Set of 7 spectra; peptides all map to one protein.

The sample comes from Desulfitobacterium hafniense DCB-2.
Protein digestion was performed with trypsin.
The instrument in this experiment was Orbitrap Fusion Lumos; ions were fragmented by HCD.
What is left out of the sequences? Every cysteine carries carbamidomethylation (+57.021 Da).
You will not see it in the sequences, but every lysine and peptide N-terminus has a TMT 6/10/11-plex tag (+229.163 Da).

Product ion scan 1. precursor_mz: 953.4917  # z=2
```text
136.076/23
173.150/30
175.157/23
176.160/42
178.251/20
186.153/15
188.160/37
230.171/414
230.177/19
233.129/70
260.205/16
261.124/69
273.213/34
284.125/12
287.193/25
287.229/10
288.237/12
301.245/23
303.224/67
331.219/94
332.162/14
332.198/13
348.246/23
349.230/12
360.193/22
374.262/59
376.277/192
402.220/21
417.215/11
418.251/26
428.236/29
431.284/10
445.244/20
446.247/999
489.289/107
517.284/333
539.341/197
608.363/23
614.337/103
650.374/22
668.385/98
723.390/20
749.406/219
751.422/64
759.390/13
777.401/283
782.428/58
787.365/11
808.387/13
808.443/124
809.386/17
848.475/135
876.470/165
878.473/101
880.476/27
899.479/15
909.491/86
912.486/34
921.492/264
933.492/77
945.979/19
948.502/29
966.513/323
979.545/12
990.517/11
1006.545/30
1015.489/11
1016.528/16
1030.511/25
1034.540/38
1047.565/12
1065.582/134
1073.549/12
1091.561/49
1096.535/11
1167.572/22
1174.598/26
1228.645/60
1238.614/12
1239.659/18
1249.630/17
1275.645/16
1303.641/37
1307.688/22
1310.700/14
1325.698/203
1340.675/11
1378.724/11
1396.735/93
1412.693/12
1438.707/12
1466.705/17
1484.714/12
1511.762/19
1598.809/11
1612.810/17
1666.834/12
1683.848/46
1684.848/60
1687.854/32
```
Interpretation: TDAPYVGTGM[+15.9949]EYK [99%]
Fragment ions: 446.247 = b2, 230.171 = tag ion, 517.284 = b3, 966.513 = y7-CH4SO, 777.401 = b5, 921.492 = precursor-CH4SO^2, 749.406 = a5, 1325.698 = y10-CH4SO, 539.341 = y2, 376.277 = y1, 876.470 = b6, 848.475 = a6, 1065.582 = y8-CH4SO, 808.443 = y5-CH4SO, 489.289 = a3, 614.337 = b4, 668.385 = y3, 331.219 = b1, 1396.735 = y11-CH4SO, 909.491 = y6-CH4SO, 933.492 = b7, 233.129 = internal PY-CO, 261.124 = internal PY, 303.224 = a1, 751.422 = y4-CH4SO, 1228.645 = y9-CH4SO, 1091.561 = b9, 1034.540 = b8, 1303.641 = b11-CH4SO, 1006.545 = a8, 428.236 = b2-H2O, 1174.598 = b10-CH4SO, 418.251 = a2, 1030.511 = y7, 136.076 = imm Y, 650.374 = y3-H2O, 360.193 = internal PYV, 1511.762 = y12-CH4SO, 1466.705 = b12-CH4SO, 1016.528 = b8-H2O, 332.162 = internal APY, 759.390 = b5-H2O, 284.125 = internal DAP, 1073.549 = b9-H2O, 417.215 = internal PYVG

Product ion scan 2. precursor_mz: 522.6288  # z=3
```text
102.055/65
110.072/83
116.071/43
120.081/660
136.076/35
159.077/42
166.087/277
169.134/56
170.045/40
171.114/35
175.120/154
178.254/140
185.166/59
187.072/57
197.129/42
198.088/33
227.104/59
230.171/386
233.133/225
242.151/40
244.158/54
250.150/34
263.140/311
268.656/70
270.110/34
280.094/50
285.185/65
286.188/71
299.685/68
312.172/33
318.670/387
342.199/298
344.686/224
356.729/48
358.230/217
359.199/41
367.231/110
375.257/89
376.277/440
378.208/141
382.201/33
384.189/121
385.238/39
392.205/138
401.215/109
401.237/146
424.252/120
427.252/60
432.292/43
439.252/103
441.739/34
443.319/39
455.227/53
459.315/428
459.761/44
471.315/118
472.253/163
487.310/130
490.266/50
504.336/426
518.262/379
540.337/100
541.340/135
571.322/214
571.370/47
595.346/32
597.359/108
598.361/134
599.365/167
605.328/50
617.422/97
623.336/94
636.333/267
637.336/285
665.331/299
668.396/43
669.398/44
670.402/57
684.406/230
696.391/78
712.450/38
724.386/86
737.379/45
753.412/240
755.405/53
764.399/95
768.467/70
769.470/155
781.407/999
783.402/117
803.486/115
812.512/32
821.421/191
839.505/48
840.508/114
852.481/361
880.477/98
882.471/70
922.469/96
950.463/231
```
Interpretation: HGPDFVLVAPER [99%]
Fragment ions: 120.081 = imm F, 318.670 = b4^2, 230.171 = tag ion, 636.333 = b4, 684.406 = y6, 571.322 = y5, 472.253 = y4, 175.120 = y1, 392.205 = b5^2, 384.189 = y3-NH3, 424.252 = b2, 783.402 = b5, 367.231 = b1, 401.215 = y3, 110.072 = imm H, 882.471 = b6, 102.055 = imm E, 455.227 = y4-NH3, 755.405 = a5, 441.739 = b6^2, 270.110 = internal GPD

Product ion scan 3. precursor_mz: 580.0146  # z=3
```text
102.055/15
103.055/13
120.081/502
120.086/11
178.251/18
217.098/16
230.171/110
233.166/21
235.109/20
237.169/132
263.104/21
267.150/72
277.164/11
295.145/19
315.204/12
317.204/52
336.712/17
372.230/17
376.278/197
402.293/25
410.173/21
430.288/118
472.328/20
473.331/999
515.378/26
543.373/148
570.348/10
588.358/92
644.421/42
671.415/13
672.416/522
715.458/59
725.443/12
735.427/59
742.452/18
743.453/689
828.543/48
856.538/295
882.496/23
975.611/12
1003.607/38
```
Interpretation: SLLEALFFDPK [99%]
Fragment ions: 473.331 = y2, 743.453 = b5, 672.416 = b4, 120.081 = imm F, 856.538 = b6, 376.278 = y1, 543.373 = b3, 237.169 = y2^2, 430.288 = b2, 230.171 = tag ion, 588.358 = y3, 267.150 = internal FF-CO, 715.458 = a5, 735.427 = y4, 317.204 = b1, 828.543 = a6, 644.421 = a4, 1003.607 = b7, 515.378 = a3, 402.293 = a2, 882.496 = y5, 263.104 = internal FD, 410.173 = internal FFD, 235.109 = internal FD-CO, 295.145 = internal FF, 102.055 = imm E, 975.611 = a7, 725.443 = b5-H2O, 570.348 = y3-H2O

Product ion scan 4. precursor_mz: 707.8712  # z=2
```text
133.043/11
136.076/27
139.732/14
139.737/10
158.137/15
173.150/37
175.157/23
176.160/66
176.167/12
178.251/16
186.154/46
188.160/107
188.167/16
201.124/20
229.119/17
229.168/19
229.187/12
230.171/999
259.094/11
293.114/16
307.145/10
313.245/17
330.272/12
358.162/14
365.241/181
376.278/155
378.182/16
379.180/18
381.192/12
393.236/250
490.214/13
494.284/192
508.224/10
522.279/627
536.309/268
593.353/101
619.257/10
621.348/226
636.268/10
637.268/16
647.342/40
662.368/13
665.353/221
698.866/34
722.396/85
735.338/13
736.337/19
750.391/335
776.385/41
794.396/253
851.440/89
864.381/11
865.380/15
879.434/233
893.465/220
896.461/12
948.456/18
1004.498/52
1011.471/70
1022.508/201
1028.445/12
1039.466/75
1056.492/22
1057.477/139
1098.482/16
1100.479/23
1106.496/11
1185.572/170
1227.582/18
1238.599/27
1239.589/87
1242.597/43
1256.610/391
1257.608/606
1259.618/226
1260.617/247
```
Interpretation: YEVEECK [99%]
Fragment ions: 230.171 = tag ion, 522.279 = b2, 750.391 = b4, 536.309 = y2, 794.396 = y4, 393.236 = b1, 879.434 = b5, 621.348 = b3, 665.353 = y3, 893.465 = y5, 1022.508 = y6, 494.284 = a2, 365.241 = a1, 376.278 = y1, 593.353 = a3, 851.440 = a5, 722.396 = a4, 1039.466 = b6, 1011.471 = a6, 1004.498 = y6-H2O, 776.385 = y4-H2O, 647.342 = y3-H2O, 698.866 = precursor-H2O^2, 136.076 = imm Y, 201.124 = internal EV-CO, 229.119 = internal EV, 358.162 = internal EVE, 133.043 = imm C(cam), 259.094 = internal EE

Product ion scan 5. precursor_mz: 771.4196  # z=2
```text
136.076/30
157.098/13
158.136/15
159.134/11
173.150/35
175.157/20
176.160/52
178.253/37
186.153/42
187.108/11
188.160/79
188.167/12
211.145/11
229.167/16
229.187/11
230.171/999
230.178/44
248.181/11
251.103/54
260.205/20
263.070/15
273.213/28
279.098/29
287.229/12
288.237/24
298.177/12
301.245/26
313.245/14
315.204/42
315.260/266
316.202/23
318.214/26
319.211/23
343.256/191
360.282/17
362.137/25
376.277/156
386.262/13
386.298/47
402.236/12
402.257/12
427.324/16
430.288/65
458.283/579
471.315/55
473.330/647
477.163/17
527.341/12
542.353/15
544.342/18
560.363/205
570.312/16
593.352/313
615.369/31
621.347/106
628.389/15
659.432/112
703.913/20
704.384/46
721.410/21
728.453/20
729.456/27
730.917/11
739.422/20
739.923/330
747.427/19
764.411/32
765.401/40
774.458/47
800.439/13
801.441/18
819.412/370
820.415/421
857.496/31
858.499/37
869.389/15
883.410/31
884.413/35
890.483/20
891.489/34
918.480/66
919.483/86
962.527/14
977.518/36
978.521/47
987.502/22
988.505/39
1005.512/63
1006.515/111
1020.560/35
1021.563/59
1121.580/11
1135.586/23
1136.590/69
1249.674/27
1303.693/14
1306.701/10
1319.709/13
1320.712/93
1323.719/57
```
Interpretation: IDYM[+15.9949]DVSPK [99%]
Fragment ions: 230.171 = tag ion, 473.330 = y2, 458.283 = b2, 819.412 = b5-CH4SO, 593.352 = a3, 315.260 = a1, 560.363 = y3, 343.256 = b1, 376.277 = y1, 659.432 = y4, 621.347 = b3, 918.480 = b6-CH4SO, 430.288 = a2, 1005.512 = b7-CH4SO, 774.458 = y5, 704.384 = b4-CH4SO, 1020.560 = y7-CH4SO, 884.413 = b5 13C, 883.410 = b5, 857.496 = y6-CH4SO, 136.076 = imm Y, 362.137 = internal M[+15.9949]DV, 1135.586 = y8-CH4SO, 739.422 = precursor-CH4SO^2, 542.353 = y3-H2O

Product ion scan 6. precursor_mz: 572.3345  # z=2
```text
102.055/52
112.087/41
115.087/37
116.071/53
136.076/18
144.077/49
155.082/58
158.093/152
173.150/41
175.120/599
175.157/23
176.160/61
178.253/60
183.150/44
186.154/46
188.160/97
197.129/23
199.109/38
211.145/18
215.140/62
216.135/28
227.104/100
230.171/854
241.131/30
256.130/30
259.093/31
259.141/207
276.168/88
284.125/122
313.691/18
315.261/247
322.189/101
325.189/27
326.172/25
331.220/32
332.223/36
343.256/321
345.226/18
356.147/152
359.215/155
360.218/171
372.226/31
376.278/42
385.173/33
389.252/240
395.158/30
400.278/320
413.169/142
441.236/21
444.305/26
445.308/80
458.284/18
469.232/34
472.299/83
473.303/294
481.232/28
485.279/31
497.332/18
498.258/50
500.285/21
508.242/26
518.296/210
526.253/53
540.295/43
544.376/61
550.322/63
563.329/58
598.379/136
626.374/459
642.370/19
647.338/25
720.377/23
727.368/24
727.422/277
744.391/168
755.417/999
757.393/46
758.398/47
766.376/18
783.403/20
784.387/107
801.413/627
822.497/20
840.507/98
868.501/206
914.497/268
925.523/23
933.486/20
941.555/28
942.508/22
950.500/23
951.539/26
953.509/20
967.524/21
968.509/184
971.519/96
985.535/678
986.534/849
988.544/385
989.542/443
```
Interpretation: LGPEEITR [99%]
Fragment ions: 755.417 = b5, 230.171 = tag ion, 801.413 = y7, 175.120 = y1, 626.374 = b4, 343.256 = b1, 400.278 = b2, 727.422 = a5, 315.261 = a1, 389.252 = y3, 518.296 = y4, 259.141 = y2-NH3, 868.501 = b6, 744.391 = y6, 158.093 = y1-NH3, 356.147 = internal PEE, 413.169 = internal GPEE, 598.379 = a4, 284.125 = internal GPE, 784.387 = y7-NH3, 227.104 = internal PE, 840.507 = a6, 276.168 = y2, 215.140 = internal IT, 155.082 = internal GP, 563.329 = precursor-H2O^2, 102.055 = imm E, 112.087 = imm R-NH3, 199.109 = internal PE-CO, 469.232 = internal PEEI, 372.226 = y3-NH3, 259.093 = internal EE, 951.539 = b7-H2O, 647.338 = y5, 727.368 = y6-NH3, 197.129 = internal IT-H2O, 500.285 = y4-H2O, 783.403 = y7-H2O, 497.332 = b3

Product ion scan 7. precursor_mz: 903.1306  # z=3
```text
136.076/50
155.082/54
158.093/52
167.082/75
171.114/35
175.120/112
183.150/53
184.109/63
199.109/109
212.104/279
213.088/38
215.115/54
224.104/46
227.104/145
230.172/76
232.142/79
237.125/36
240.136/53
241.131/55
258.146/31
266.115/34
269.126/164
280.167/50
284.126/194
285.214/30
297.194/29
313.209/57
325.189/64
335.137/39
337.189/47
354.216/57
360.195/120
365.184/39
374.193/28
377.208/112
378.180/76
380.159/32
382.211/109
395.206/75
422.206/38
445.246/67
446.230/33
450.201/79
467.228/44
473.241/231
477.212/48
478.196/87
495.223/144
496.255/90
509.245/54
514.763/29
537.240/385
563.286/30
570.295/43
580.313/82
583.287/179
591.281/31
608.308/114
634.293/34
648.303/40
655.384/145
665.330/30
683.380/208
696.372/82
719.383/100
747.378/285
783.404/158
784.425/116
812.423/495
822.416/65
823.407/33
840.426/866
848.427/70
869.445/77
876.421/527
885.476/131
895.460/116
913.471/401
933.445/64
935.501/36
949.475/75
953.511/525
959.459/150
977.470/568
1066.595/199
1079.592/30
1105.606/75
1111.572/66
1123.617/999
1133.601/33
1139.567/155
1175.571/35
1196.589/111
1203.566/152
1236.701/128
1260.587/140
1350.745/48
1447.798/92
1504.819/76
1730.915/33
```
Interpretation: M[+15.9949]CPIETPEGPNIGLIGSLSTYGR [99%]
Fragment ions: 1123.617 = y11, 840.426 = y8, 977.470 = b6, 876.421 = b5, 953.511 = y9, 812.423 = b5-CH4SO, 913.471 = b6-CH4SO, 537.240 = b2, 747.378 = b4, 212.104 = internal PN, 473.241 = b2-CH4SO, 683.380 = b4-CH4SO, 1066.595 = y10, 284.126 = internal PEG, 583.287 = y5, 269.126 = internal GPN, 783.404 = y7, 1139.567 = b8-CH4SO, 1203.566 = b8, 959.459 = b6-H2O, 227.104 = internal PE, 495.223 = internal PEGPN, 1260.587 = b9, 1236.701 = y12, 608.308 = internal PEGPNI, 377.208 = b1, 175.120 = y1, 1196.589 = b9-CH4SO, 199.109 = internal TP, 382.211 = internal GPNI, 719.383 = a4, 1447.798 = y14, 496.255 = y4, 696.372 = y6, 232.142 = y2, 378.180 = y3-NH3, 230.172 = tag ion, 1504.819 = y15, 1105.606 = y11-H2O, 949.475 = a6, 395.206 = y3, 848.427 = a5, 822.416 = y8-H2O, 325.189 = internal PNI, 184.109 = internal PN-CO, 155.082 = internal GP, 215.115 = y2-NH3, 509.245 = a2, 240.136 = internal IGS-H2O, 158.093 = y1-NH3, 136.076 = imm Y, 1350.745 = y13, 570.295 = b3-CH4SO, 935.501 = y9-H2O, 1175.571 = a8, 171.114 = internal IG, 634.293 = b3, 266.115 = internal PEG-H2O, 1730.915 = y17, 823.407 = y8-NH3, 258.146 = internal IGS

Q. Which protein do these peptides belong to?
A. DNA-directed RNA polymerase subunit beta (rpoB, B8G1V8).

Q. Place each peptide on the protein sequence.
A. YEVEECK (74-80), SLLEALFFDPK (251-261), MCPIETPEGPNIGLIGSLSTYGR (426-448), HGPDFVLVAPER (506-517), IDYMDVSPK (518-526), TDAPYVGTGMEYK (563-575), LGPEEITR (706-713).

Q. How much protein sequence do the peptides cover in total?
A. 83 of the 1115 residues, or 7%.